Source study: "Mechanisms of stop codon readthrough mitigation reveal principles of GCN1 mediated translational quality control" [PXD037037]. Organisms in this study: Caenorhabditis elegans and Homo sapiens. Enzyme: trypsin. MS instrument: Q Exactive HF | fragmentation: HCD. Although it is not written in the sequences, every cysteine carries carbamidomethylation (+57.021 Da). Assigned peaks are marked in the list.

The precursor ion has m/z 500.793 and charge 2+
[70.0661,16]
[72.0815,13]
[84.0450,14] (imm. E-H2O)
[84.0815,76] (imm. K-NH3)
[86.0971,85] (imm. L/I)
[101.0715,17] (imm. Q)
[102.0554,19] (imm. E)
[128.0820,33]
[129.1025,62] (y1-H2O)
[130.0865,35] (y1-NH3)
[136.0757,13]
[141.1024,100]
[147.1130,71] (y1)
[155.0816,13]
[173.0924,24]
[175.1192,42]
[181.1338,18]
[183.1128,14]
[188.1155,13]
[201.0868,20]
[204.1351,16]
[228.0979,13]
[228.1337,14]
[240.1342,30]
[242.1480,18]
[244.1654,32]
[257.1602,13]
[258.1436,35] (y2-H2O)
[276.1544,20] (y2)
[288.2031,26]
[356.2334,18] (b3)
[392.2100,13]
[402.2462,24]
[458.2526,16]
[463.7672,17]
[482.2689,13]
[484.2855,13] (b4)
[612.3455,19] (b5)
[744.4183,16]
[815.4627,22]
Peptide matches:
- KLNQQLEK (prob. 0.99)
Modified residues: none
Calculated monoisotopic mass: 999.5713 Da
Explained intensity: 45%
Bonds covered: 5 of 7
Protein: Aminopeptidase Q (LVRN, Q6Q4G3)
Residues: 669-676
Taxon: Homo sapiens
Precursor neutral mass: 999.571 Da
Stretches of unproven order: K1-N3